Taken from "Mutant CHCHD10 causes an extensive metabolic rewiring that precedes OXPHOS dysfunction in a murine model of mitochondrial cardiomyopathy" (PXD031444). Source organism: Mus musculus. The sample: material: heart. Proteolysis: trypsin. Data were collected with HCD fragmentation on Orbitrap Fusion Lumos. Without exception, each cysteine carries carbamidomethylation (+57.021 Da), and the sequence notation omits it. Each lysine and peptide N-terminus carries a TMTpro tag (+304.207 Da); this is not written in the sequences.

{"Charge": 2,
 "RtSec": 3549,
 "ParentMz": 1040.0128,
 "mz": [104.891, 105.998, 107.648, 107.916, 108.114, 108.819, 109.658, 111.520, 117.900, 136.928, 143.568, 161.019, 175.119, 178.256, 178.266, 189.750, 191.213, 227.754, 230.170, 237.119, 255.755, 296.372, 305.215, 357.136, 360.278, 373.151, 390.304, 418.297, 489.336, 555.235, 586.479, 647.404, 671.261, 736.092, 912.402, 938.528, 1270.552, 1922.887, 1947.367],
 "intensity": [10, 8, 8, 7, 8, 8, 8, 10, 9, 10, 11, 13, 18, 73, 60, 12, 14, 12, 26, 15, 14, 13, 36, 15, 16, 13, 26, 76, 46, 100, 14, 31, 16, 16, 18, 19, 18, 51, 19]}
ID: LASAYGATELQDYCGR - fairly high, 90%
Elemental formula: C83[13C]7H140N22[15N]2O30S | Monoisotopic mass: 2078.0063 Da | Precursor error: +2.3 ppm | Intensity explained: 39% | Bonds covered: 6 of 15 | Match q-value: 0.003 | Protein match: Galectin-3-binding protein (Lgals3bp, Q07797) | Taxon: Mus musculus | Neutral mass: 2078.011 Da | Order taken from the database: S3-A4, Y5-A7, T8-D12, Y13-G15
Fragment ions: y1 at 175.119, intact tag at 305.215, a1 at 390.304, b1 at 418.297, b2 at 489.336, y4 at 555.235, b4 at 647.404, b7 at 938.528